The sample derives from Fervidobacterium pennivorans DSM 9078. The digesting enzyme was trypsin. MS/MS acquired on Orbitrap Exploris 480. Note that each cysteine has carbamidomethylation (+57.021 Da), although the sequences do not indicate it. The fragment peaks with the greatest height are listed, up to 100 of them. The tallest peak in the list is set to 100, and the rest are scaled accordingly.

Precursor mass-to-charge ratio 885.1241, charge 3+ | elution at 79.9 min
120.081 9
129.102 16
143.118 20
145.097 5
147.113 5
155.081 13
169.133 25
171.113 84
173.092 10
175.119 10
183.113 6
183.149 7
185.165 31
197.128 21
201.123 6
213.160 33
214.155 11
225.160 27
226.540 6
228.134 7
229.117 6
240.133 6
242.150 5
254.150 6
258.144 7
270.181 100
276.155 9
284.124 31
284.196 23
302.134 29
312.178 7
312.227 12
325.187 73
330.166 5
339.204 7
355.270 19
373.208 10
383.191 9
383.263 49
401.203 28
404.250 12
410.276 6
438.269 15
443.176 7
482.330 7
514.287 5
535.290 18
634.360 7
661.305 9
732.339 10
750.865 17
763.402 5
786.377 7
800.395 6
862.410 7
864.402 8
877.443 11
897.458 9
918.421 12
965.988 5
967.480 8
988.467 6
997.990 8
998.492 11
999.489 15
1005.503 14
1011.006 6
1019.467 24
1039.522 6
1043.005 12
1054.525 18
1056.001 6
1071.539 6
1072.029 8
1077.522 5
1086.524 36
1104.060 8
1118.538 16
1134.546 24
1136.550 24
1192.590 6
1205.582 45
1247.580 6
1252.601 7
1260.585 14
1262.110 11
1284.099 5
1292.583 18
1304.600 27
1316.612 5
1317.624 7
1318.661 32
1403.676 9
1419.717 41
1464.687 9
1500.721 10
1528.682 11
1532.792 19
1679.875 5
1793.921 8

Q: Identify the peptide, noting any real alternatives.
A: VAVLVSSGM[Oxidation]GGFLTLAEQNEVMKEK
Confidence: high, 99%

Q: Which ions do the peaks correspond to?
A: 147.11 y1, 276.16 y2, 404.25 y3, 535.29 y4, 634.36 y5, 763.40 y6, 877.44 y7, 1005.50 y8, 1134.55 y9, 1205.58 y10, 1318.66 y11, 1419.72 y12, 1532.79 y13, 1679.88 y14, 1793.92 y16, 897.46 y16++, 999.49 y18++, 1043.01 y19++, 1086.52 y20++, 1192.59 y22++, 171.11 b2, 270.18 b3, 383.26 b4, 482.33 b5, 129.10 y1-H2O, 258.14 y2-H2O, 988.47 y8-NH3, 1011.01 y19-CH4SO++, 1054.53 y20-CH4SO++, 1077.52 y20-H2O++, 143.12 a2, 355.27 a4, 185.17 int(VL-CO), 201.12 int(EV-CO), 213.16 int(VL), 229.12 int(EV), 284.20 int(AVL), 312.23 int(VLV), 120.08 immonium F

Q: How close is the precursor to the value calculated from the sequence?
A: The calculated value is m/z 885.1240, and the resulting error is +0.1 ppm.

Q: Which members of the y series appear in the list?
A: y1, y2, y3, y4, y5, y6, y7, y8, y9, y10, y11, y12, y13, y14, y16, y18, y19, y20 and y22.

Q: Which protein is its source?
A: 3-oxoacyl-[acyl-carrier-protein] synthase 2 (Ferpe_0891, H9UBW0), residues 99 to 123.

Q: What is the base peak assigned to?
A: The annotation at m/z 270.181 is b3, which stands for the first 3 residues (VAV), charge 1+.